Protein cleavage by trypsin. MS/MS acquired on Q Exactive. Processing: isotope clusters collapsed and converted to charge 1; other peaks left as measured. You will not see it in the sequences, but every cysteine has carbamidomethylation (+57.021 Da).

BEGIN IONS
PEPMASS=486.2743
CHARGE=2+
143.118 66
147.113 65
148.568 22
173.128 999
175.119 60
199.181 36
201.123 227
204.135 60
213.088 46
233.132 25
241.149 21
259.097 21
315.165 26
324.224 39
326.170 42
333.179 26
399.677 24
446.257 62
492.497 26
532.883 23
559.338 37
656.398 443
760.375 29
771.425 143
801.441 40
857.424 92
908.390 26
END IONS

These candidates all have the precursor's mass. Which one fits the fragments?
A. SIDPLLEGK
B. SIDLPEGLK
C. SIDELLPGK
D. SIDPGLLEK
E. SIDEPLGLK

A, i.e. SIDPLLEGK. The number of matched b and y ions is 8 for A, 5 for B, 5 for C, 5 for D and 4 for E.

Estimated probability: 99%
Peak labels:
m/z 147.11: y_1+
m/z 204.14: y_2+
m/z 333.18: y_3+
m/z 446.26: y_4+
m/z 559.34: y_5+
m/z 656.40: y_6+
m/z 771.43: y_7+
m/z 201.12: b_2+
m/z 315.17: y_3-H2O+
m/z 173.13: a_2+
m/z 213.09: internal DP
m/z 326.17: internal IDP